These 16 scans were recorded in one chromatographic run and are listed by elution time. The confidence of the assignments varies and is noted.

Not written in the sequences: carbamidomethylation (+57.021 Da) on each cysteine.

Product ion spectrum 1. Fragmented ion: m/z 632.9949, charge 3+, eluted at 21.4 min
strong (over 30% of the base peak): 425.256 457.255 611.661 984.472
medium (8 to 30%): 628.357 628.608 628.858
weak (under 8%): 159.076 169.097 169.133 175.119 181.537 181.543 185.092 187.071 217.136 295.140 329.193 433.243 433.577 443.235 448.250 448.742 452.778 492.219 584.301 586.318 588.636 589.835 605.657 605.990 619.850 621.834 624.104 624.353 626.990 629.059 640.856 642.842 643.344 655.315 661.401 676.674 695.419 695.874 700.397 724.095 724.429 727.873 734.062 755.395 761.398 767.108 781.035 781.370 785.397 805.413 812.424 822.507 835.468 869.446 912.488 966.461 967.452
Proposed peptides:
  ATNRPDTLDPALM(+15.99)RPGR (fairly high, 85%)
Monoisotopic mass: 1895.9636 Da; From protein: 26S proteasome regulatory subunit 7 (PSMC2, P35998); Residues the ladder does not order: A1-R4, P5-D6, T7-L8, P10-R14, P15-G16
Annotation: 175.119 y(1), 329.193 y(3), 457.255 y(8)++, 621.834 y(11)++, 727.873 y(13)++, 443.235 b(4), 655.315 b(6), 869.446 b(8), 984.472 b(9), 425.256 y(8)-CH4SO++, 448.742 y(8)-NH3++, 589.835 y(11)-CH4SO++, 695.874 y(13)-CH4SO++, 966.461 b(9)-H2O, 967.452 b(9)-NH3, 611.661 precursor-CH4SO+++, 626.990 precursor-H2O+++, 169.097 int. PA

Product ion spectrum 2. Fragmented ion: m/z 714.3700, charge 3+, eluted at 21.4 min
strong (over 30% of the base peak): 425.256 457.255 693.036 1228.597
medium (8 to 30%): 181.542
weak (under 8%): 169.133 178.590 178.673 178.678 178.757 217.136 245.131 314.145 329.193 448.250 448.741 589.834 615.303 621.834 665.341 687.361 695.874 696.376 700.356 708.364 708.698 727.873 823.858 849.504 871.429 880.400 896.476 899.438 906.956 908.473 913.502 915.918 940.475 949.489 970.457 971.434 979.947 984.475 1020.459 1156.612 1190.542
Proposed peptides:
  LMATNRPDTLDPALM(+15.99)RPGR (fairly high, 90%)
Monoisotopic mass: 2140.0881 Da; From protein: 26S proteasome regulatory subunit 7 (PSMC2, P35998); Residues the ladder does not order: L1-M2, A3-R6, P7-D8, T9-D11, P12-R16, P17-R19
Annotation: 329.193 y(3), 913.502 y(8), 457.255 y(8)++, 621.834 y(11)++, 727.873 y(13)++, 245.131 b(2), 687.361 b(6), 899.438 b(8), 1228.597 b(11), 906.956 b(16)++, 615.303 y(5)-NH3, 849.504 y(8)-CH4SO, 896.476 y(8)-NH3, 425.256 y(8)-CH4SO++, 448.741 y(8)-NH3++, 589.834 y(11)-CH4SO++, 695.874 y(13)-CH4SO++, 940.475 y(17)-NH3++, 217.136 a(2), 693.036 precursor-CH4SO+++, 708.364 precursor-H2O+++, 708.698 precursor-NH3+++, 696.376 y(13)-CH4SO++ isotope

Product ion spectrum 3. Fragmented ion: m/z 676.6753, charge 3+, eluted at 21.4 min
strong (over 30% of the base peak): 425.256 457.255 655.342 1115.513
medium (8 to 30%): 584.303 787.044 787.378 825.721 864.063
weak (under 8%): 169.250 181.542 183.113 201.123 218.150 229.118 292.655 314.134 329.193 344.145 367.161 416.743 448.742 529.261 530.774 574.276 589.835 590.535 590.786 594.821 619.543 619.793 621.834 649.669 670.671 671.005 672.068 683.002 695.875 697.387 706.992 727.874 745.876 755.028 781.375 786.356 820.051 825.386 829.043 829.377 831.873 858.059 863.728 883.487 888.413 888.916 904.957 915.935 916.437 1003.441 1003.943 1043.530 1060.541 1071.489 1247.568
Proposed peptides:
  MATNRPDTLDPALM(+15.99)RPGR (low, 55%)
Annotation: 329.193 y(3), 457.255 y(8)++, 621.834 y(11)++, 727.874 y(13)++, 574.276 b(5), 786.356 b(7), 1115.513 b(10), 425.256 y(8)-CH4SO++, 448.742 y(8)-NH3++, 589.835 y(11)-CH4SO++, 695.875 y(13)-CH4SO++, 904.957 y(16)-NH3++, 655.342 precursor-CH4SO+++, 670.671 precursor-H2O+++, 671.005 precursor-NH3+++, 314.134 int. PDT

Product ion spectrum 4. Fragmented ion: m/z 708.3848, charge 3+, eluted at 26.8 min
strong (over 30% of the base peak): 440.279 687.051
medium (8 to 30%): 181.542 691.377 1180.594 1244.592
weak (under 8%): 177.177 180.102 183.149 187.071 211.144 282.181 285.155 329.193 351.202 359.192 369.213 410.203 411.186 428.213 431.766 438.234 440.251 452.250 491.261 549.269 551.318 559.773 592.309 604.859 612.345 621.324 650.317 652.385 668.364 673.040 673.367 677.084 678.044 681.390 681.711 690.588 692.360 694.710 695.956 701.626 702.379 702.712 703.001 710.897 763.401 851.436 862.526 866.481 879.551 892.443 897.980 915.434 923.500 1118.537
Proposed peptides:
  IM(+15.99)ATNRPDTLDPALLRPGR (fairly high, 90%)
Monoisotopic mass: 2122.1317 Da; From protein: 26S proteasome regulatory subunit 10B (PSMC6, P62333); Residues the ladder does not order: I1-R6, P7-D8, T9-D11, P12-R16, P17-R19
Annotation: 329.193 y(3), 879.551 y(8), 440.279 y(8)++, 604.859 y(11)++, 710.897 y(13)++, 915.434 b(8), 1244.592 b(11), 897.980 b(16)++, 862.526 y(8)-NH3, 431.766 y(8)-NH3++, 923.500 y(17)-NH3++, 369.213 b(4)-CH4SO, 851.436 b(8)-CH4SO, 1180.594 b(11)-CH4SO, 687.051 precursor-CH4SO+++, 702.379 precursor-H2O+++, 702.712 precursor-NH3+++, 282.181 int. PAL

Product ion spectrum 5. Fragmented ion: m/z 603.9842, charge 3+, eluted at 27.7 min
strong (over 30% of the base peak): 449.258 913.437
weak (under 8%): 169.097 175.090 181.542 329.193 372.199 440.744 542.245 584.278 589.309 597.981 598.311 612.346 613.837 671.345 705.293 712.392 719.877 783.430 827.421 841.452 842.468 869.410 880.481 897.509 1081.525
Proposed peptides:
  TNRPDTLDPALMRPGR (fairly high, 90%)
Monoisotopic mass: 1808.9316 Da; From protein: 26S proteasome regulatory subunit 7 (PSMC2, P35998); Residues the ladder does not order: T1-R3, T6-D8, P9-A10, L11-R13, P14-R16
Annotation: 329.193 y(3), 897.509 y(8), 449.258 y(8)++, 613.837 y(11)++, 671.345 y(12)++, 719.877 y(13)++, 372.199 b(3), 584.278 b(5), 913.437 b(8), 1081.525 b(10), 712.392 y(6)-NH3, 783.430 y(7)-NH3, 880.481 y(8)-NH3, 440.744 y(8)-NH3++, 597.981 precursor-H2O+++, 598.311 precursor-NH3+++, 169.097 int. PA, 542.245 int. PDTLD

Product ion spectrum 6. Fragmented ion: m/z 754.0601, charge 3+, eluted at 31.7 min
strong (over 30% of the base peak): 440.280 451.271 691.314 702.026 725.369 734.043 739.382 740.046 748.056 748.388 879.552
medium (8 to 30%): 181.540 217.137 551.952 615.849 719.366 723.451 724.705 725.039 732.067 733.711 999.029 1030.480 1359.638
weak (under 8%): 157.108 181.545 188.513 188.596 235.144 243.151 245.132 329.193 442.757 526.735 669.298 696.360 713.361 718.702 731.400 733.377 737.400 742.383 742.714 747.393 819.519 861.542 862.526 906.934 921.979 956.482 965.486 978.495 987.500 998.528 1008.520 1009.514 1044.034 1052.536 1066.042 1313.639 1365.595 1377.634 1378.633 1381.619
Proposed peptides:
  MIMATNRPDTLDPALLRPGR with a sodium ion in place of a proton (+21.982 Da); the site is not settled (low, 40%)
Annotation: 329.193 y(3), 243.151 y(4)++, 879.552 y(8), 440.280 y(8)++, 1008.520 y(18)++, 245.132 b(2), 526.735 b(9)++, 1381.619 b(12), 691.314 b(12)++, 157.108 y(1)-H2O, 862.526 y(8)-NH3, 217.137 a(2), 748.056 precursor-H2O+++, 748.388 precursor-NH3+++

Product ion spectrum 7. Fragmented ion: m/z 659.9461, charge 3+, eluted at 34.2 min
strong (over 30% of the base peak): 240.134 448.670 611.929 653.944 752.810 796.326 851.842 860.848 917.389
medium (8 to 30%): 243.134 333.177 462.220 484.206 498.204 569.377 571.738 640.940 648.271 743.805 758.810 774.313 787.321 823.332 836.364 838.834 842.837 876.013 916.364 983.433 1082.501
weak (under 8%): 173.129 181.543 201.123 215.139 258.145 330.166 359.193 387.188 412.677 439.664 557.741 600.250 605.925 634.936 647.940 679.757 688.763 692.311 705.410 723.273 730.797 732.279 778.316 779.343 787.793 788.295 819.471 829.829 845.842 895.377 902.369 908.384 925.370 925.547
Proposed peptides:
  GSLESPATDVFGSTEEGEK and a calcium ion in place of two protons (+37.947 Da), position not fixed by the fragments (fairly high, 90%)
From protein: 26S proteasome non-ATPase regulatory subunit 12 (PSMD12, O00232)
Annotation: 333.177 y(3), 462.220 y(4), 692.311 y(6), 779.343 y(7), 836.364 y(8), 983.433 y(9), 1082.501 y(10), 752.810 y(14)++, 796.326 y(15)++, 860.848 y(16)++, 917.389 y(17)++, 611.929 y(17)+++, 640.940 y(18)+++, 258.145 b(3), 387.188 b(4), 743.805 y(14)-H2O++, 787.321 y(15)-H2O++, 851.842 y(16)-H2O++, 908.384 y(17)-H2O++, 240.134 b(3)-H2O, 359.193 a(4), 653.944 precursor-H2O+++, 173.129 int. SL-CO, 201.123 int. SL, 215.139 int. LE-CO, 243.134 int. LE, 330.166 int. SLE

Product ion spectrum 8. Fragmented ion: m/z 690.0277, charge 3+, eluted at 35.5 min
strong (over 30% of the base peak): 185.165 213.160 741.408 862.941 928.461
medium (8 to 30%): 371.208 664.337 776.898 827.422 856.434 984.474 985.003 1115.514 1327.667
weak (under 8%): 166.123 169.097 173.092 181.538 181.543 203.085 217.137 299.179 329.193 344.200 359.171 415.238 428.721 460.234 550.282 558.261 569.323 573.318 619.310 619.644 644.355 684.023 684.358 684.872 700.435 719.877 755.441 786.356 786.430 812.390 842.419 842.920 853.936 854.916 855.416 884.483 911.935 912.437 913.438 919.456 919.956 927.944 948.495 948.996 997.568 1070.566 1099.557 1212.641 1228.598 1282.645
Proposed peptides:
  VLMATNRPDTLDPALMRPG (high, 99%)
Monoisotopic mass: 2067.0605 Da; From protein: 26S proteasome regulatory subunit 7 (PSMC2, P35998); Residues the ladder does not order: P8-D9, P18-G19
Annotation: 173.092 y(2), 329.193 y(3), 460.234 y(4), 573.318 y(5), 644.355 y(6), 741.408 y(7), 371.208 y(7)++, 856.434 y(8), 428.721 y(8)++, 1070.566 y(10), 1282.645 y(12), 719.877 y(13)++, 776.898 y(14)++, 827.422 y(15)++, 862.941 y(16)++, 928.461 y(17)++, 619.310 y(17)+++, 985.003 y(18)++, 213.160 b(2), 344.200 b(3), 415.238 b(4), 786.430 b(7), 1099.557 b(10), 550.282 b(10)++, 1212.641 b(11), 1327.667 b(12), 664.337 b(12)++, 948.495 b(17)++, 853.936 y(16)-H2O++, 919.456 y(17)-H2O++, 919.956 y(17)-NH3++, 185.165 a(2), 684.023 precursor-H2O+++, 684.358 precursor-NH3+++, 169.097 int. PA, 203.085 int. MA, 569.323 int. PALMR, 619.644 y(17)+++ isotope, 948.996 b(17)++ isotope

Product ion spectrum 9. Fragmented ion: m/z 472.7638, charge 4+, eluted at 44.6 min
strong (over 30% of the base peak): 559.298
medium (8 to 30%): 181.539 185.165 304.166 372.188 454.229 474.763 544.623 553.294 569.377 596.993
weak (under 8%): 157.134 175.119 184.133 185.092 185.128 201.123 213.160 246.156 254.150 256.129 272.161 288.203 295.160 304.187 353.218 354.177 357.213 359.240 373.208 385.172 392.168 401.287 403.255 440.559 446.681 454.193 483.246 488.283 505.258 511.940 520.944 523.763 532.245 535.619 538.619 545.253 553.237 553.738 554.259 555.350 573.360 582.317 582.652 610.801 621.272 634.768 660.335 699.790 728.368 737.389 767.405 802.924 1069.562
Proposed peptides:
  VIAATNRVDILDPALLR plus a calcium ion in place of two protons (+37.947 Da), site not determined (fairly high, 90%)
From protein: 26S proteasome regulatory subunit 6A (PSMC3, P17980)
Annotation: 175.119 y(1), 288.203 y(2), 401.287 y(3), 569.377 y(5), 474.763 y(8)++, 767.405 y(13)++, 511.940 y(13)+++, 802.924 y(14)++, 535.619 y(14)+++, 559.298 y(15)+++, 596.993 y(16)+++, 213.160 b(2), 660.335 b(12)++, 523.763 y(9)-NH3++, 553.294 b(6)-NH3, 185.165 a(2), 157.134 int. IA-CO, 185.128 int. IA, 357.213 int. IAAT

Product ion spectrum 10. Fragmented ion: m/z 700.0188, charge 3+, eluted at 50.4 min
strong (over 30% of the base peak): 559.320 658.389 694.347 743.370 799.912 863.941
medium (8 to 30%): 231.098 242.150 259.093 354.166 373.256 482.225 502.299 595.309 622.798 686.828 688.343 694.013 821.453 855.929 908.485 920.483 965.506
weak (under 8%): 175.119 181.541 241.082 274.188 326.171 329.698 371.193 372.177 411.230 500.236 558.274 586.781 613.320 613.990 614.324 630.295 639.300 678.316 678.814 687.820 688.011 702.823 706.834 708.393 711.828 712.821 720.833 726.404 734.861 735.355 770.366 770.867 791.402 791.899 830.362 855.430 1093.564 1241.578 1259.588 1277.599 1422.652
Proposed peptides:
  EELQLLQEQGSYVGEVVR plus a sodium ion in place of a proton (+21.982 Da), site not determined (fairly high, 90%)
From protein: 26S proteasome regulatory subunit 8 (PSMC5, P62195)
Annotation: 175.119 y(1), 274.188 y(2), 373.256 y(3), 502.299 y(4), 559.320 y(5), 658.389 y(6), 329.698 y(6)++, 821.453 y(7), 411.230 y(7)++, 908.485 y(8), 965.506 y(9), 1093.564 y(10), 622.798 y(11)++, 686.828 y(12)++, 743.370 y(13)++, 799.912 y(14)++, 863.941 y(15)++, 920.483 y(16)++, 613.990 y(16)+++, 259.093 b(2), 372.177 b(3), 500.236 b(4), 613.320 b(5), 726.404 b(6), 1277.599 b(11), 678.316 y(12)-NH3++, 734.861 y(13)-NH3++, 791.402 y(14)-NH3++, 855.430 y(15)-NH3++, 241.082 b(2)-H2O, 354.166 b(3)-H2O, 482.225 b(4)-H2O, 595.309 b(5)-H2O, 708.393 b(6)-H2O, 1259.588 b(11)-H2O, 1422.652 b(12)-H2O, 231.098 a(2), 694.013 precursor-H2O+++, 694.347 precursor-NH3+++, 242.150 int. LQ, 371.193 int. ELQ, 614.324 y(16)+++ isotope, 678.814 y(12)-NH3++ isotope, 791.899 y(14)-NH3++ isotope, 855.929 y(15)-NH3++ isotope

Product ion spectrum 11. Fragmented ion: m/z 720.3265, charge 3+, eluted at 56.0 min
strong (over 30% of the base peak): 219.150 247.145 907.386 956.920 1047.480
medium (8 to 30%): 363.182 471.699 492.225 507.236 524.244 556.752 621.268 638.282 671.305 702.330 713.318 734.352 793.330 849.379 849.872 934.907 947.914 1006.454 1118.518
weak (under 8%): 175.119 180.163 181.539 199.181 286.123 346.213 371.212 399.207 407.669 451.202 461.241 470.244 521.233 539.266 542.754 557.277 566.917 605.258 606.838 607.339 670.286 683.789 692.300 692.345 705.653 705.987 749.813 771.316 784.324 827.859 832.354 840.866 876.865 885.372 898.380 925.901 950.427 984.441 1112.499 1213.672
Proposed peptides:
  FVVDLSDQVAPTDIEEGMR + a calcium ion in place of two protons (+37.947 Da) (site open) (fairly high, 90%)
From protein: 26S proteasome regulatory subunit 7 (PSMC2, P35998)
Annotation: 175.119 y(1), 363.182 y(3), 492.225 y(4), 621.268 y(5), 734.352 y(6), 849.379 y(7), 950.427 y(8), 1047.480 y(9), 524.244 y(9)++, 1118.518 y(10), 749.813 y(13)++, 793.330 y(14)++, 849.872 y(15)++, 907.386 y(16)++, 605.258 y(16)+++, 956.920 y(17)++, 638.282 y(17)+++, 1006.454 y(18)++, 671.305 y(18)+++, 247.145 b(2), 346.213 b(3), 461.241 b(4), 1112.499 b(10), 832.354 y(7)-NH3, 784.324 y(14)-H2O++, 840.866 y(15)-H2O++, 898.380 y(16)-H2O++, 947.914 y(17)-H2O++, 219.150 a(2)

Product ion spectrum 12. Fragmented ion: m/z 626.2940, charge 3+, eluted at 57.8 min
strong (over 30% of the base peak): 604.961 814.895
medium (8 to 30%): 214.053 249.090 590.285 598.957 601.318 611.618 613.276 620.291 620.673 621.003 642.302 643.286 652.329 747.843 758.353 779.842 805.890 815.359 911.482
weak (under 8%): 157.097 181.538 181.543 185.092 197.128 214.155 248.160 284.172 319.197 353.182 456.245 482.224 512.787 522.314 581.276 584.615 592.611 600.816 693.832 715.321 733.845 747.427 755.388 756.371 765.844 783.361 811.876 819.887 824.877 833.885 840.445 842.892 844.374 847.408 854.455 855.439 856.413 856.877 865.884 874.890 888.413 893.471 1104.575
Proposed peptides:
  TM(+15.99)LELLNQLDGFEATK and a calcium ion in place of two protons (+37.947 Da), position not fixed by the fragments (very low, 35%)
Annotation: 248.160 y(2), 319.197 y(3), 652.329 y(6), 758.353 y(13)++, 814.895 y(14)++, 888.413 y(15)++, 592.611 y(15)+++, 249.090 b(2), 805.890 y(14)-H2O++, 856.413 y(15)-CH4SO++, 185.092 b(2)-CH4SO, 604.961 precursor-CH4SO+++, 620.291 precursor-H2O+++

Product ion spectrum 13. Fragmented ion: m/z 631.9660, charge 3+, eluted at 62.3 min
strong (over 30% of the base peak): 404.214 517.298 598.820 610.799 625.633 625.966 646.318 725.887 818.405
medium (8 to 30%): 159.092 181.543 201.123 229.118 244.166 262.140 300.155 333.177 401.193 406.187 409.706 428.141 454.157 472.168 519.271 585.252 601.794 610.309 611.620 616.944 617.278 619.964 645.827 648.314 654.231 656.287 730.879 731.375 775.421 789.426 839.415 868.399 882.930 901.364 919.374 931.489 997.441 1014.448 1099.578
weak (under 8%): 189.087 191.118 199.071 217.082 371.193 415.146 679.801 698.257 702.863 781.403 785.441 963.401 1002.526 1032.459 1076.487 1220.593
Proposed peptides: unknown

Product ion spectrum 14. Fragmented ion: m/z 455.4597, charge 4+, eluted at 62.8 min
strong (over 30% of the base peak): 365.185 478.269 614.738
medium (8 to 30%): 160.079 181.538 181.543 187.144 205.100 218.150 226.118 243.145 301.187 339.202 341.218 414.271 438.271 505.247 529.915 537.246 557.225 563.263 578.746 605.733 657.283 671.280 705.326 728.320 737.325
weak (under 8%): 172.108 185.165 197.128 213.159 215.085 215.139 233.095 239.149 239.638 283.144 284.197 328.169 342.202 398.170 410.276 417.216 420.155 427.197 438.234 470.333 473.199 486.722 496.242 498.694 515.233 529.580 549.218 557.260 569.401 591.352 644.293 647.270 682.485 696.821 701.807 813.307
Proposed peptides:
  MTLADDVTLDDLIM(+15.99)AK plus a calcium ion in place of two protons (+37.947 Da), site not determined (fairly high, 90%)
From protein: 26S proteasome regulatory subunit 4 (PSMC1, P62191)
Annotation: 218.150 y(2), 365.185 y(3), 478.269 y(4), 239.638 y(4)++, 591.352 y(5), 486.722 y(8)++, 537.246 y(9)++, 644.293 y(11)++, 701.807 y(12)++, 737.325 y(13)++, 233.095 b(2), 417.216 b(4), 647.270 b(6), 301.187 y(3)-CH4SO, 414.271 y(4)-CH4SO, 505.247 y(9)-CH4SO++, 705.326 y(13)-CH4SO++, 215.085 b(2)-H2O, 328.169 b(3)-H2O, 728.320 b(7)-H2O, 205.100 a(2), 342.202 int. DLI

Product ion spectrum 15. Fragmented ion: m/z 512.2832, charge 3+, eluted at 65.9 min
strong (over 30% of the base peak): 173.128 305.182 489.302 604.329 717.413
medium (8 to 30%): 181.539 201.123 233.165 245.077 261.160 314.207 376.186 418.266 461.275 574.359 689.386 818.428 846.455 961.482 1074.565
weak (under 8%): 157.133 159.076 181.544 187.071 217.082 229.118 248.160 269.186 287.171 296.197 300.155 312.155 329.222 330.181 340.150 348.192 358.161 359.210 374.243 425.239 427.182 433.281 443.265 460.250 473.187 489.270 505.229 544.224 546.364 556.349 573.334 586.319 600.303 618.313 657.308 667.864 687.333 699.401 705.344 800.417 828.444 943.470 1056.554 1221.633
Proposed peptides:
  SIIFIDELDAIGTK (high, 99%)
Monoisotopic mass: 1533.8290 Da; From protein: 26S proteasome regulatory subunit 6A (PSMC3, P17980); Residues the ladder does not order: S1-I2, T13-K14
Annotation: 248.160 y(2), 305.182 y(3), 418.266 y(4), 489.302 y(5), 604.329 y(6), 717.413 y(7), 359.210 y(7)++, 846.455 y(8), 961.482 y(9), 1074.565 y(10), 1221.633 y(11), 667.864 y(12)++, 201.123 b(2), 314.207 b(3), 461.275 b(4), 574.359 b(5), 689.386 b(6), 818.428 b(7), 287.171 y(3)-H2O, 586.319 y(6)-H2O, 699.401 y(7)-H2O, 828.444 y(8)-H2O, 943.470 y(9)-H2O, 1056.554 y(10)-H2O, 296.197 b(3)-H2O, 443.265 b(4)-H2O, 556.349 b(5)-H2O, 800.417 b(7)-H2O, 173.128 a(2), 433.281 a(4), 546.364 a(5), 159.076 int. GT, 187.071 int. DA, 217.082 int. DE-CO, 229.118 int. ID, 233.165 int. IF-CO, 245.077 int. DE, 261.160 int. IF, 300.155 int. LDA, 340.150 int. IDE-H2O, 358.161 int. IDE, 374.243 int. IIF, 376.186 int. FID, 473.187 int. DELD, 489.270 int. IFID, 505.229 int. FIDE

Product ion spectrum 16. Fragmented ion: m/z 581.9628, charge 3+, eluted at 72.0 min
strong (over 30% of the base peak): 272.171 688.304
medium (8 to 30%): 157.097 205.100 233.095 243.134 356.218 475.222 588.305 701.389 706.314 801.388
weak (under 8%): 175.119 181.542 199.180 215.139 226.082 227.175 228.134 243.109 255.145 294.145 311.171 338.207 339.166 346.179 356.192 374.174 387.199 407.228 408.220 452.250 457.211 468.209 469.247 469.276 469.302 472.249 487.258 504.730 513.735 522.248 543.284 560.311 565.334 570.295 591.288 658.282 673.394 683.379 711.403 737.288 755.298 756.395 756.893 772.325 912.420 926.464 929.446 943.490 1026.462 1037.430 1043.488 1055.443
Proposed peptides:
  TMLELINQLD(-18.01)GFDPR (fairly high, 85%)
Monoisotopic mass: 1742.8662 Da; From protein: 26S proteasome regulatory subunit 7 (PSMC2, P35998); Residues the ladder does not order: T1-M2, G11-F12
Annotation: 175.119 y(1), 272.171 y(2), 387.199 y(3), 591.288 y(5), 688.304 y(6), 801.388 y(7), 929.446 y(8), 1043.488 y(9), 522.248 y(9)++, 756.395 y(13)++, 233.095 b(2), 346.179 b(3), 475.222 b(4), 588.305 b(5), 701.389 b(6), 943.490 b(8), 255.145 y(2)-NH3, 912.420 y(8)-NH3, 1026.462 y(9)-NH3, 513.735 y(9)-NH3++, 457.211 b(4)-H2O, 570.295 b(5)-H2O, 683.379 b(6)-H2O, 926.464 b(8)-NH3, 205.100 a(2), 560.311 a(5), 673.394 a(6), 199.180 int. LI-CO, 215.139 int. LE-CO, 227.175 int. LI, 228.134 int. IN, 243.109 int. NQ, 243.134 int. LE, 338.207 int. LEL-H2O, 339.166 int. QLD(-18.01), 356.192 int. INQ, 356.218 int. LEL, 374.174 int. MLE, 469.276 int. LINQ, 469.302 int. LELI, 487.258 int. MLEL, 756.893 y(13)++ isotope

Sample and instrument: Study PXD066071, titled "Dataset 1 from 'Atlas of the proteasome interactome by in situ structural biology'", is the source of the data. The sample is from Homo sapiens. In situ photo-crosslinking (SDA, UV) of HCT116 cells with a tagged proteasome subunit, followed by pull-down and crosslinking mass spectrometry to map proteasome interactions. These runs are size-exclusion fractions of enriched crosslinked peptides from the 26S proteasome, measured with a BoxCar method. Experimental condition: treatment: in situ SDA crosslinking with UV; fraction: SEC fraction 7. Enzyme: trypsin. Instrument = Orbitrap Eclipse.